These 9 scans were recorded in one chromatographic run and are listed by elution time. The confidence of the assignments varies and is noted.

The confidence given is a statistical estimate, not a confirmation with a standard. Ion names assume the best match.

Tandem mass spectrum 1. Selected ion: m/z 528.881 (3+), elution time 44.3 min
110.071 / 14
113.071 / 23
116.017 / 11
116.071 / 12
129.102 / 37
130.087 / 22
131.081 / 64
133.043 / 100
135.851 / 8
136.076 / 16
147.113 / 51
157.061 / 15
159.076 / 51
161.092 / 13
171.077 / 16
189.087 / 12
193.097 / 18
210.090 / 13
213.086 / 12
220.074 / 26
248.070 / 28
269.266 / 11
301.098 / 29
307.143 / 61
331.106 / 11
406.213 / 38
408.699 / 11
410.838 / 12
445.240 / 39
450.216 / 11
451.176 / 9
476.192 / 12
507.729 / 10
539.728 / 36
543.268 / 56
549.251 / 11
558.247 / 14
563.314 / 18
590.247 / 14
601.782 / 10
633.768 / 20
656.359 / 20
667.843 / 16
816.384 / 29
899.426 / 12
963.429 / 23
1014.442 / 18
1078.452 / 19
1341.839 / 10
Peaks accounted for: 110.071 imm H, 129.102 y1-H2O, 130.087 y1-NH3, 131.081 a2, 133.043 imm C(cam), 147.113 y1, 159.076 b2, 161.092 int. ST-CO, 171.077 int. ST-H2O, 189.087 int. ST, 220.074 int. SC[Carbamidomethyl]-CO, 248.070 int. SC[Carbamidomethyl], 301.098 b3-H2O, 307.143 y2, 406.213 y3, 408.699 y6++, 476.192 y11+++, 507.729 y8-CH4SO++, 539.728 y8++, 543.268 y4, 590.247 y9++, 633.768 y10++, 656.359 y5, 816.384 y6, 899.426 y7-CH4SO, 963.429 y7, 1078.452 y8
Likeliest peptide: ASC[Carbamidomethyl]STDM[Oxidation]C[Carbamidomethyl]IHVC[Carbamidomethyl]K, 0.99

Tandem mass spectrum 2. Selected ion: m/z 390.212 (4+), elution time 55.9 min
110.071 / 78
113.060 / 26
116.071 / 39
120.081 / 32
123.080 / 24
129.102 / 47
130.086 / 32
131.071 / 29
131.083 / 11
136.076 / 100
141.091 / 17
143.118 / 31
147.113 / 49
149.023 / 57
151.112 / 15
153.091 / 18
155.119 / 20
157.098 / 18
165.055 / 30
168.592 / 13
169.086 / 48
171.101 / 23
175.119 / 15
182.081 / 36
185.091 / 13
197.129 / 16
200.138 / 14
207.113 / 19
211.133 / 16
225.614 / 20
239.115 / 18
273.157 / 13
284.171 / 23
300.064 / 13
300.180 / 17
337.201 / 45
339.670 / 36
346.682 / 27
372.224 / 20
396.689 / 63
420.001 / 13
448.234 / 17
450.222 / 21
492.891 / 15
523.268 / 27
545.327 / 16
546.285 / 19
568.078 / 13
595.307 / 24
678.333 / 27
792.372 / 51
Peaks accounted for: 110.071 imm H, 129.102 y1-H2O, 130.086 y1-NH3, 147.113 y1, 168.592 b2++, 225.614 b3++, 284.171 y2, 339.670 b5++, 396.689 b6++, 450.222 b3, 678.333 b5, 792.372 b6
Likeliest peptide: [Acetyl]-RHNLDNLLQQHK, 0.90

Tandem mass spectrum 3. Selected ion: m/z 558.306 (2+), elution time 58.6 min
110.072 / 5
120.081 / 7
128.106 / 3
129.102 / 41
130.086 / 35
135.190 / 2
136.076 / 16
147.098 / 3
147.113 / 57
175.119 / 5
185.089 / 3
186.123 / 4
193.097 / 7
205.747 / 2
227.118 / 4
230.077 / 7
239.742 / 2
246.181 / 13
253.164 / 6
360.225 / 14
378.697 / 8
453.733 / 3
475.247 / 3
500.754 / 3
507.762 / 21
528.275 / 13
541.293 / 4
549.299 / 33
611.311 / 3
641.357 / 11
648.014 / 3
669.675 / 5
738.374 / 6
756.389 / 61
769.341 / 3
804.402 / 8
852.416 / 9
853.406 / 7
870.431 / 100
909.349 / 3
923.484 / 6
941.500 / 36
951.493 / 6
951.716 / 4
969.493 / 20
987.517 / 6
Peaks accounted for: 128.106 a1, 129.102 y1-H2O, 130.086 y1-NH3, 147.113 y1, 230.077 int. DN, 246.181 y2, 360.225 y3, 378.697 b6++, 475.247 y4, 528.275 b4, 549.299 parent-H2O++, 641.357 b5, 738.374 b6-H2O, 756.389 b6, 804.402 y7, 852.416 b7-H2O, 853.406 b7-NH3, 870.431 b7, 941.500 a8, 951.493 b8-H2O, 969.493 b8
Likeliest peptide: [Acetyl]-LRSEIDNVK, 0.85

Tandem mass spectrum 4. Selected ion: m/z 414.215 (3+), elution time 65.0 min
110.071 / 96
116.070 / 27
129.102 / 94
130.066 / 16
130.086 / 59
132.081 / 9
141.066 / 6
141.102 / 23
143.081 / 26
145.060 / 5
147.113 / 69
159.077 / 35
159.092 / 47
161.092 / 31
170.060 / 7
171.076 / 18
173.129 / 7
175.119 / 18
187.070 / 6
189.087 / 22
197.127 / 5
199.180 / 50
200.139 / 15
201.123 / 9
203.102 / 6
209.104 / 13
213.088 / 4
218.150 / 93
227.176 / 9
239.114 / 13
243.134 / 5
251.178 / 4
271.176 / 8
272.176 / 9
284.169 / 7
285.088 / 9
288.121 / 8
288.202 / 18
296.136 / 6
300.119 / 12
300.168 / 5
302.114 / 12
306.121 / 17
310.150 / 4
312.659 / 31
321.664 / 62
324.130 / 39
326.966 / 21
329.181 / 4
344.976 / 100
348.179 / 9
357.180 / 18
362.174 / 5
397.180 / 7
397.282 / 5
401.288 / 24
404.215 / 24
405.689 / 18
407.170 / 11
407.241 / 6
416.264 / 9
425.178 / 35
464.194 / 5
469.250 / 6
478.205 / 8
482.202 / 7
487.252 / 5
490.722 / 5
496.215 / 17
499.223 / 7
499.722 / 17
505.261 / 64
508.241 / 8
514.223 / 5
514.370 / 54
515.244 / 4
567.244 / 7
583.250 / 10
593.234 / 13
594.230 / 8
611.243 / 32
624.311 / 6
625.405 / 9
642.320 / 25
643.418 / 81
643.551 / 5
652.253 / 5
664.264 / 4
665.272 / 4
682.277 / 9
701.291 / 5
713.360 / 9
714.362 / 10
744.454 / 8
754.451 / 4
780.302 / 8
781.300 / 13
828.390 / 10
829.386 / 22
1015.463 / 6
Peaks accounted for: 110.071 imm H, 129.102 y1-H2O, 130.086 y1-NH3, 147.113 y1, 159.092 imm W, 199.180 a2, 200.139 y2-H2O, 201.123 y2-NH3, 218.150 y2, 227.176 b2, 288.121 int. TGE, 296.136 int. HTG, 310.150 int. AHT, 312.659 y6-H2O++, 321.664 y6++, 324.130 int. DAH, 329.181 y3-H2O, 348.179 y7-H2O++, 357.180 y7++, 404.215 y4, 405.689 y8-H2O++, 425.178 int. DAHT, 487.252 y5-H2O, 499.223 y9-NH3++, 505.261 y5, 624.311 y6-H2O, 642.320 y6, 713.360 y7, 828.390 y8
Likeliest peptide: IIWDAHTGEAK, 0.99

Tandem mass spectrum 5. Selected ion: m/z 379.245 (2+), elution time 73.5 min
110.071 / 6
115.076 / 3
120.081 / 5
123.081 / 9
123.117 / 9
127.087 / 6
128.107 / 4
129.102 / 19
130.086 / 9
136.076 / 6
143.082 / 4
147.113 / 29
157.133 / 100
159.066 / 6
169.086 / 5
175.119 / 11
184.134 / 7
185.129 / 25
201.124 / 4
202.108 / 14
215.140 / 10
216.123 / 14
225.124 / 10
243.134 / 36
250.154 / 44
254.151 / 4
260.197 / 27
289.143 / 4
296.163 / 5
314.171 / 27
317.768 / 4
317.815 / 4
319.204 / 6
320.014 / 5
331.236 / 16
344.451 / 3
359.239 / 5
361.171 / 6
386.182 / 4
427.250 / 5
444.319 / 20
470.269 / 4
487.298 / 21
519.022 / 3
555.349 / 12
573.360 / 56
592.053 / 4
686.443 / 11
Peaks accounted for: 129.102 y1-H2O, 130.086 y1-NH3, 147.113 y1, 157.133 a2, 185.129 b2, 215.140 int. LE-CO, 225.124 int. LE-H2O, 243.134 int. LE, 260.197 y2, 296.163 b3-H2O, 314.171 b3, 331.236 y3, 427.250 b4, 444.319 y4, 555.349 y5-H2O, 573.360 y5, 686.443 y6
Likeliest peptide: ALELALK, 0.98

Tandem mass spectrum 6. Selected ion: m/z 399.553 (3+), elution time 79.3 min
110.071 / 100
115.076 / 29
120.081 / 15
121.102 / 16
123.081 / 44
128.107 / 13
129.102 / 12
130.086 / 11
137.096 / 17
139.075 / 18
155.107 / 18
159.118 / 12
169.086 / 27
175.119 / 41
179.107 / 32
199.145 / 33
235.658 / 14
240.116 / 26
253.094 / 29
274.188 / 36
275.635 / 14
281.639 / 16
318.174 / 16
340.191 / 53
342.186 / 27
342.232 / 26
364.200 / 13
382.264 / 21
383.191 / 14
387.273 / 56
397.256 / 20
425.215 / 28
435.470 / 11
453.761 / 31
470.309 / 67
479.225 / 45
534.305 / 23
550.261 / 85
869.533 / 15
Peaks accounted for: 110.071 imm H, 175.119 y1, 199.145 a2, 240.116 b4++, 253.094 int. HD, 274.188 y2, 275.635 b5++, 364.200 b3, 387.273 y3, 470.309 y4-CH4SO, 479.225 b4, 534.305 y4, 550.261 b5
Likeliest peptide: [Delta:H(2)C(2)]-SLHDAIM[Oxidation]IVR, 0.80

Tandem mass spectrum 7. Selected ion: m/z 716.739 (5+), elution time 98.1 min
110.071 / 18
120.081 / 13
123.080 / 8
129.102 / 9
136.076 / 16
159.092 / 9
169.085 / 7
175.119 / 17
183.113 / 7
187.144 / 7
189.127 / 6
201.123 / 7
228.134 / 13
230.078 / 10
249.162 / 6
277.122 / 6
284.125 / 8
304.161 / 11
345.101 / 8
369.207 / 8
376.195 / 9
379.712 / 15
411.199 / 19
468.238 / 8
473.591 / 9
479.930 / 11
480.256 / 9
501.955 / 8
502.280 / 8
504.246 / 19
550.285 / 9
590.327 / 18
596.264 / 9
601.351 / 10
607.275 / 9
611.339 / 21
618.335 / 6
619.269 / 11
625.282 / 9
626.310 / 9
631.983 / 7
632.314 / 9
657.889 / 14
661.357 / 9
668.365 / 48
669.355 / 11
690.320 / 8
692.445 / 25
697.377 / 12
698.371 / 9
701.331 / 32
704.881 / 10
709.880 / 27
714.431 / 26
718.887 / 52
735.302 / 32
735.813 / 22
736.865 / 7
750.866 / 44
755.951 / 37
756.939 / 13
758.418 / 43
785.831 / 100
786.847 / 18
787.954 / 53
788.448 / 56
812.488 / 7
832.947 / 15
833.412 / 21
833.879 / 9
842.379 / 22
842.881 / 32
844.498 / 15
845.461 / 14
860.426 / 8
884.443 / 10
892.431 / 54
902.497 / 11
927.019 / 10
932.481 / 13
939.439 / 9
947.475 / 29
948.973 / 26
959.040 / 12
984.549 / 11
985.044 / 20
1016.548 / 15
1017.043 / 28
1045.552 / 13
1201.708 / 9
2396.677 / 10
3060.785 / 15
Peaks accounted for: 110.071 imm H, 136.076 imm Y, 175.119 y1, 284.125 int. PAD, 304.161 y2, 504.246 y4, 596.264 y10++, 607.275 b5-H2O, 611.339 int. PADLLT, 619.269 y5, 625.282 b5, 701.331 b12++, 735.302 y12++, 750.866 b13++, 785.831 y13++, 833.879 y14-NH3++, 842.379 y14++, 842.881 y14++ M+1, 892.431 b16++, 948.973 b17++
Likeliest peptide: [Acetyl]-M[Oxidation]LNHAPSVQIHDVPADLLTYDRTDEADAEER, 0.30

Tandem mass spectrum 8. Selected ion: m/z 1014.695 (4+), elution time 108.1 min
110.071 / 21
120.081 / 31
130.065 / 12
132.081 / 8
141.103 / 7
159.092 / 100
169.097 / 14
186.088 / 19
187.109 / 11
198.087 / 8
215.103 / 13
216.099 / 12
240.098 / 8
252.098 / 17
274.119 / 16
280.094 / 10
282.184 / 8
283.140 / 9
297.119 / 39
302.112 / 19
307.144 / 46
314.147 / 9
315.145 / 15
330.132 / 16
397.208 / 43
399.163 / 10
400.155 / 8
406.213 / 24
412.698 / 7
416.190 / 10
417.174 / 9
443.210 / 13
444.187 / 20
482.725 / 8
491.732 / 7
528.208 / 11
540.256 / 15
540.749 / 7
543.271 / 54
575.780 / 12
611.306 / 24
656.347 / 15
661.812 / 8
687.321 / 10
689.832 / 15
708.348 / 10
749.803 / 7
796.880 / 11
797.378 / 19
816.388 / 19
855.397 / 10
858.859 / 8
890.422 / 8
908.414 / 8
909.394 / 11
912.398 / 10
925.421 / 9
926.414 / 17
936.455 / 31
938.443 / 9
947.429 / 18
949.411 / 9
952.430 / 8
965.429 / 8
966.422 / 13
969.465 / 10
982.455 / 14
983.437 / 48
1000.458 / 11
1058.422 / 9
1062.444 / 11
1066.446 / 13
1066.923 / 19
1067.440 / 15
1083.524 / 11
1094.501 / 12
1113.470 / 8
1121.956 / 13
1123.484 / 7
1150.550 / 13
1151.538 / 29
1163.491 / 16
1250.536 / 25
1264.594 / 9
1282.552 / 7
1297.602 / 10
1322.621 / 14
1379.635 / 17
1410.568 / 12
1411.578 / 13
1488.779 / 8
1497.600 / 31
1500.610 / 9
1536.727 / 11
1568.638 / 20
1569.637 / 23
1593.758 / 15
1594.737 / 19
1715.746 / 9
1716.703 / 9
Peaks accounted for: -
Likeliest peptide: no peptide assigned

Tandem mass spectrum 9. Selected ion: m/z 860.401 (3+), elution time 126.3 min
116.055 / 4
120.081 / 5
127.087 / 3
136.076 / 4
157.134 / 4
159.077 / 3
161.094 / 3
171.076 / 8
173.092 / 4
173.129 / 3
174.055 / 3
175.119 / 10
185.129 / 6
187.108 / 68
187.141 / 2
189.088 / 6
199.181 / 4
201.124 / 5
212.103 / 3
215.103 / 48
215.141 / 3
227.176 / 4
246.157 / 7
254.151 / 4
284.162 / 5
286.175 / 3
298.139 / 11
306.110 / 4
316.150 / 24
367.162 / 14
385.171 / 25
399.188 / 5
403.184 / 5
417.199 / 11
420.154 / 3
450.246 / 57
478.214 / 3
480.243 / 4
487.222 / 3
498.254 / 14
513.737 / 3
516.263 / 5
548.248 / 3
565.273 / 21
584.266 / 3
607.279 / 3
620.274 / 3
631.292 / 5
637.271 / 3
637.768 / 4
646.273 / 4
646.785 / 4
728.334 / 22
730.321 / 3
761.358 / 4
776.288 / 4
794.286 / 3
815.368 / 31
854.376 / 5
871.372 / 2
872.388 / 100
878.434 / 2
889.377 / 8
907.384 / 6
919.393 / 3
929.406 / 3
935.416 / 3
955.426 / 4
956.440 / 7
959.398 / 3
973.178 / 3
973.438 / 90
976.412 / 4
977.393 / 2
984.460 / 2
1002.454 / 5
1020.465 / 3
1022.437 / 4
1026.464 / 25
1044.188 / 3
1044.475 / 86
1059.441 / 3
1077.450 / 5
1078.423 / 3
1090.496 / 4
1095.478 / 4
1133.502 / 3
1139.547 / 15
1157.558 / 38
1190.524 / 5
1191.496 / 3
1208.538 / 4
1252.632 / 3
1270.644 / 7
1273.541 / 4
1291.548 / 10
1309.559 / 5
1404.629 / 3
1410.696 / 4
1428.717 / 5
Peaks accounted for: 120.081 imm F, 136.076 imm Y, 157.134 int. LA-CO, 159.077 int. GT, 161.094 int. TS-CO, 171.076 int. TS-H2O, 173.092 int. AT, 173.129 int. VT-CO, 175.119 y1, 185.129 int. LA, 187.108 a2, 189.088 int. TS, 199.181 int. LL-CO, 201.124 int. VT, 215.103 b2, 215.141 int. TL, 227.176 int. LL, 246.157 y2, 286.175 int. LAT, 298.139 b3-H2O, 306.110 int. DW[Trp->Kynurenin], 316.150 b3, 385.171 b4-H2O, 399.188 y7-H2O++, 403.184 b4, 417.199 int. TSLD, 420.154 int. DW[Trp->Kynurenin]N, 450.246 y4, 478.214 y9-H2O++, 487.222 y9++, 498.254 b5-H2O, 513.737 y10-H2O++, 516.263 b5, 548.248 y5-NH3, 565.273 y5, 631.292 b6, 728.334 y6, 815.368 y7, 854.376 y8-H2O, 872.388 y8, 935.416 b8, 955.426 y9-H2O, 973.438 y9, 1022.437 b9, 1026.464 y10-H2O, 1044.475 y10, 1139.547 y11-H2O, 1157.558 y11, 1252.632 y12-H2O, 1270.644 y12, 1291.548 b12-H2O, 1309.559 b12, 1404.629 b13-H2O, 1410.696 y14-H2O, 1428.717 y14
Likeliest peptide: DVTSLDW[Trp->Kynurenin]NSEGTLLATGSYDGFAR, 0.85

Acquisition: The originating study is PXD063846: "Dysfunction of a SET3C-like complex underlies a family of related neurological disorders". This sample is of Mus musculus origin. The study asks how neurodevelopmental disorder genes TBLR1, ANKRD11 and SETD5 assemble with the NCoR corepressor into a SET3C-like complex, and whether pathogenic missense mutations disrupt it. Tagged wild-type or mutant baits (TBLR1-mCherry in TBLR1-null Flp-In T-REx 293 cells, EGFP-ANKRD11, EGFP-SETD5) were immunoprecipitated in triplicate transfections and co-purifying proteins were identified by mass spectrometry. Sample details: strain: Flp-In T-REx 293; material: cells; genotype: TBLR1 knockout; treatment: bait: wild-type TBLR1-mCherry. The peptides result from digestion with trypsin. For these spectra the fragmentation method was HCD.